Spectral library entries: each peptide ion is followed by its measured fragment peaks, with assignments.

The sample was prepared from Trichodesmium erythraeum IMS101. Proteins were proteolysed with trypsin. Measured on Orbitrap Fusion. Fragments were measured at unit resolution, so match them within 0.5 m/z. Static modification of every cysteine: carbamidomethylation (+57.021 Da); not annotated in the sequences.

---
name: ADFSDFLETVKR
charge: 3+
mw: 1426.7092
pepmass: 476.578
masses: [1096.51, 1095.53, 1094.54, 1077.50, 1076.52, 1009.50, 1008.52, 1007.57, 990.54, 894.52, 893.51, 892.55, 747.47, 746.45, 745.55, 728.48, 727.54, 634.42, 633.42, 632.52, 615.48, 614.51, 548.46, 547.96, 505.47, 504.94, 504.47, 503.54, 486.55, 469.45, 447.52, 447.01, 403.54, 402.58, 373.57, 351.45, 350.44, 333.54, 332.52, 304.60, 303.65, 286.50, 263.58, 261.49, 243.73, 236.60, 235.62, 234.76, 233.78, 217.81, 207.79, 204.01, 203.63, 187.77, 176.79, 175.80, 160.00, 159.59, 157.77, 142.62, 141.80, 138.44, 137.72, 137.22]
heights: [4, 20, 27, 4, 4, 3, 20, 29, 3, 4, 23, 39, 6, 39, 87, 6, 5, 4, 35, 100, 9, 13, 10, 12, 4, 6, 21, 55, 3, 5, 8, 13, 3, 12, 8, 6, 32, 3, 16, 6, 11, 4, 20, 3, 5, 8, 63, 3, 14, 7, 13, 4, 4, 17, 4, 35, 7, 8, 4, 9, 31, 31, 5, 10]
label: [null, "y9 isotope", "y9", null, null, null, "y8 isotope", "y8", null, null, "y7 isotope", "y7", null, "y6 isotope", "y6", "y6-NH3", "y6-H2O", null, "y5 isotope", "y5", null, "y5-H2O", null, "y9++", null, null, null, "y4", null, null, null, "y7++", "y3 isotope", "y3", "y6++", null, null, null, null, null, null, null, null, null, null, null, null, null, null, null, null, null, null, null, null, null, null, null, null, null, null, null, null, null]
Confidence in the match: 99%

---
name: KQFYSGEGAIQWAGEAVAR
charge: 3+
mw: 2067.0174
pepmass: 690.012
masses: [1210.49, 1209.53, 1082.44, 1081.41, 1004.47, 988.40, 987.45, 970.46, 969.40, 968.40, 940.35, 898.40, 897.34, 887.92, 880.41, 861.35, 860.43, 859.42, 841.42, 820.31, 819.38, 797.28, 781.52, 761.45, 752.15, 750.28, 724.24, 713.36, 712.32, 697.37, 675.34, 674.29, 673.34, 633.29, 604.17, 603.28, 602.29, 599.18, 545.72, 545.22, 542.23, 520.19, 488.17, 485.66, 485.24, 444.13, 429.12, 428.15, 416.28, 402.13, 400.12, 329.11, 305.17, 304.08, 299.11, 219.10, 187.13, 185.21, 175.13, 159.09, 157.14, 136.12, 130.13, 129.19]
heights: [21, 16, 16, 19, 14, 21, 33, 24, 25, 40, 24, 23, 25, 15, 17, 25, 49, 78, 17, 16, 19, 14, 14, 14, 22, 15, 15, 14, 17, 18, 14, 32, 77, 24, 24, 34, 100, 15, 15, 27, 14, 20, 14, 16, 23, 16, 15, 16, 45, 15, 17, 21, 15, 20, 16, 16, 16, 15, 23, 52, 15, 34, 14, 19]
label: [null, "b11", "b10 isotope", "b10", null, "y9 isotope", "y9", null, "b9 isotope", "b9", null, null, "b8", null, null, null, "y8 isotope", "y8", "y8-H2O", null, null, null, null, null, null, null, null, null, null, null, null, "y7 isotope", "y7", null, null, "y6 isotope", "y6", null, null, "y5", null, null, null, null, null, null, null, null, "y4", null, null, null, null, null, null, null, null, null, "y1", "immonium W", null, "immonium Y", null, "b2++"]
Confidence in the match: 99%

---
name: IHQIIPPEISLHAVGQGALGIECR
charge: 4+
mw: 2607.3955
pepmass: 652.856
masses: [1258.48, 1257.52, 1187.58, 1186.60, 1045.42, 1044.50, 998.50, 944.45, 928.51, 894.42, 888.43, 845.45, 807.32, 799.40, 798.41, 785.35, 767.35, 750.34, 749.36, 748.32, 747.33, 734.95, 730.31, 725.42, 701.36, 644.29, 643.34, 637.24, 635.28, 634.70, 634.26, 627.25, 621.27, 615.28, 612.24, 609.21, 606.37, 605.35, 603.33, 591.27, 588.33, 577.30, 565.21, 493.35, 492.28, 488.21, 465.20, 464.75, 464.16, 435.21, 410.14, 400.21, 399.65, 389.25, 379.16, 369.23, 355.15, 335.21, 251.09, 235.11, 215.11, 175.12, 137.09, 136.05]
heights: [13, 12, 10, 19, 10, 14, 13, 9, 9, 11, 13, 9, 15, 14, 25, 9, 11, 15, 11, 23, 39, 9, 10, 15, 18, 21, 18, 10, 21, 9, 100, 12, 12, 11, 11, 9, 22, 54, 10, 11, 9, 26, 9, 19, 31, 9, 10, 11, 39, 9, 13, 12, 15, 9, 38, 23, 9, 25, 27, 26, 9, 10, 9, 29]
label: [null, null, null, null, null, null, null, null, "b8", null, null, null, null, null, null, null, null, null, null, "y6 isotope", "y6", null, "y6-NH3", "b13++", null, null, null, null, null, null, "y5", null, null, null, null, null, "b5 isotope", "b5", null, null, "b5-NH3", "y4", null, null, "b4", null, null, "b8++", "y3", null, null, "b7++", null, null, "b3", null, null, "y2", "b2", null, null, "y1", null, null]
Confidence in the match: 99%

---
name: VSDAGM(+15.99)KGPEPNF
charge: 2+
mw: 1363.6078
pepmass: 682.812
masses: [1062.51, 992.39, 988.33, 929.42, 928.46, 926.43, 924.44, 868.37, 861.23, 827.29, 825.35, 816.50, 802.30, 788.40, 718.32, 714.44, 692.91, 687.33, 680.17, 663.31, 628.22, 616.22, 615.32, 610.31, 609.61, 603.17, 590.16, 589.13, 583.30, 582.76, 577.20, 572.88, 560.26, 541.28, 535.36, 532.40, 531.15, 528.69, 526.23, 525.27, 513.09, 504.78, 491.20, 487.48, 477.77, 476.88, 455.06, 448.32, 418.27, 416.06, 378.28, 377.16, 373.17, 361.11, 360.19, 314.15, 302.14, 284.11, 263.08, 244.10, 212.10, 175.10, 159.08, 128.79]
heights: [37, 52, 34, 44, 54, 39, 47, 34, 44, 42, 37, 32, 49, 77, 51, 43, 53, 46, 33, 39, 65, 75, 32, 35, 43, 33, 74, 41, 62, 32, 32, 34, 35, 33, 35, 48, 39, 40, 39, 33, 67, 43, 42, 41, 37, 31, 32, 34, 50, 36, 32, 100, 48, 32, 33, 46, 81, 52, 50, 47, 82, 70, 50, 36]
label: [null, "y9", null, null, null, null, null, null, null, null, null, null, null, "y7", null, null, null, null, null, null, null, null, null, null, null, "y5", null, null, null, null, "b6", null, null, null, null, "y10++", null, null, null, null, null, null, null, null, null, null, null, null, null, null, "y3 isotope", "y3", "b4", null, null, null, "b3", "b3-H2O", null, null, null, null, "a2", null]
Confidence in the match: 99%